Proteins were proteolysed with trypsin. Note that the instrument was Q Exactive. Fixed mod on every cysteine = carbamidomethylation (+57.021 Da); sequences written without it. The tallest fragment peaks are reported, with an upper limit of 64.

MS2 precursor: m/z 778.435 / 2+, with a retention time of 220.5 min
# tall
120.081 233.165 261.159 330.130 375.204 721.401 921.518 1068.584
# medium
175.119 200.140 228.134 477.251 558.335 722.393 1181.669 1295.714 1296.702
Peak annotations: imm. F at 120.081, y1+ at 175.119, internal NL-CO at 200.140, internal NL at 228.134, a2+ at 233.165, b2+ at 261.159, b3+ at 375.204, y5+ at 558.335, y6+ at 721.401, b6+ at 722.393, y8+ at 921.518, y9+ at 1068.584, y10+ at 1181.669, y11+ at 1295.714
Top candidate: LFNLFSLYGNIVR [99%]
Modifications: none
Formula: C75H114N18O18
Share of listed intensity explained: 89%
Bonds covered: 8 of 12
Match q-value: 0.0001
Precursor neutral mass: 1554.855 Da